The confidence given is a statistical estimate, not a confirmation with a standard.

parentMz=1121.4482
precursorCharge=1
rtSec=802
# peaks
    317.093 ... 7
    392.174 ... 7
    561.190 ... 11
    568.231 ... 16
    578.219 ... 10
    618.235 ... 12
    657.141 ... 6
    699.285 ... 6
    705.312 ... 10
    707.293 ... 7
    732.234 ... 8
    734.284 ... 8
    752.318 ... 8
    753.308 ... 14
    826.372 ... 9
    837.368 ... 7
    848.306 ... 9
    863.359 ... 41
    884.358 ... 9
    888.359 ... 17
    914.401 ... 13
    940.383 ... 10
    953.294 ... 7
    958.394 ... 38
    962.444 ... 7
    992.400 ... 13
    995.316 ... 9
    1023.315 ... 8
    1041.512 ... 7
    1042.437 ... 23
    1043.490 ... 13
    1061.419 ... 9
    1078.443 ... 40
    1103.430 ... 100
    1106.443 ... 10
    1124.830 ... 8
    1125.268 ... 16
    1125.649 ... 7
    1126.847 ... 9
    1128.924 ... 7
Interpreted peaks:
* 578.219 = b5-18
* 734.284 = b6-18
* 752.318 = b6
* 863.359 = y7
* 940.383 = b8
* 992.400 = y8
* 1103.430 = precursor-18
What it could be:
- EESYSRMGY	firm, 99%
PTMs: none; Molecular formula: C47H68N12O18S; Calculated monoisotopic mass: 1120.4495 Da; Mass error: -7.7 ppm; Bond coverage: 4 of 8; Protein: Splicing factor, proline- and glutamine-rich (SFPQ, P23246); Protein positions: 594-602; Measured neutral mass: 1120.441 Da; Order not shown by the fragments: S3-R6, M7-G8

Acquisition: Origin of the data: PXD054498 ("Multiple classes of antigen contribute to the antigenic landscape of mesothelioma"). The sample originates from Homo sapiens. Sample conditions: material: pleural effusion cells; clinical group: epithelioid malignant pleural mesothelioma; extract: HLA class I peptides (W6/32 immunoprecipitation). The peptides were measured without protease digestion. MS/MS acquired on Bruker Daltonics timsTOF series.